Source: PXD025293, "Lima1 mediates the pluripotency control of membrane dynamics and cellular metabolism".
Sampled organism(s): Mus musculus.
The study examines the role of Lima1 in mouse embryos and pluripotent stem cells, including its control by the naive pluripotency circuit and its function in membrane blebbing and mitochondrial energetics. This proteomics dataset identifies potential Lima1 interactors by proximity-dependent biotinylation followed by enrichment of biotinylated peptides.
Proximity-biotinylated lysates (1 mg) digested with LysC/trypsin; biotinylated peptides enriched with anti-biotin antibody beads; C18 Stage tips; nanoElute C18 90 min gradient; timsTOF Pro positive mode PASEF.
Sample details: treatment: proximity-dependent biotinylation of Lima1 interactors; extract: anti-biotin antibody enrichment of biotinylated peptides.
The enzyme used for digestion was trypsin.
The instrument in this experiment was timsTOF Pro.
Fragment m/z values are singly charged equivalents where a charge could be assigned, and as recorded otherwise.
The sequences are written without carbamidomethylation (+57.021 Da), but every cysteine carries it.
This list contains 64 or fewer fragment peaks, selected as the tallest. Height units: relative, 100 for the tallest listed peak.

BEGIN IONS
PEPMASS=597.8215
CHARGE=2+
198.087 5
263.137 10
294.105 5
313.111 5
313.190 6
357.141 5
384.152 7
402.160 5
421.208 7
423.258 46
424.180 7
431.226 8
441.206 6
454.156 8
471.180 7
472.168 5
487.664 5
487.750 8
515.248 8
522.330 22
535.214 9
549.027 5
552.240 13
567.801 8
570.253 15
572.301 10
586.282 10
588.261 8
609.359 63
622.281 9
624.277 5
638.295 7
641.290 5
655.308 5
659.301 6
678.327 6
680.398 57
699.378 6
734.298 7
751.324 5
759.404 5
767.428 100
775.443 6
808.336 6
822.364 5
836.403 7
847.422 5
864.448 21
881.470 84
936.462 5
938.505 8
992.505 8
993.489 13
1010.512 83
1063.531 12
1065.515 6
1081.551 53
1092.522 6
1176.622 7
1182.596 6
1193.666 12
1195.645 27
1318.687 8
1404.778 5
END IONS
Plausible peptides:
* LAENSASVYIK | 0.99
Modified residues: none | Molecular formula: C53H87N13O18 | Monoisotopic mass: 1193.6292 Da | Precursor error: -0.6 ppm | Share of listed intensity explained: 64% | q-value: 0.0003 | Neutral mass: 1193.628 Da | Specificity: one end was not made by the enzyme | Stretches of unproven order: Y9-K11
What each peak is:
263.137 VY internal
402.160 AENS internal
421.208 ASVY internal
423.258 y3
515.248 b5
522.330 y4
586.282 b6
609.359 y5
655.308 b7-H2O
680.398 y6
767.428 y7
864.448 y8-NH3
881.470 y8
992.505 y9-H2O
993.489 y9-NH3
1010.512 y9
1063.531 y10-H2O
1081.551 y10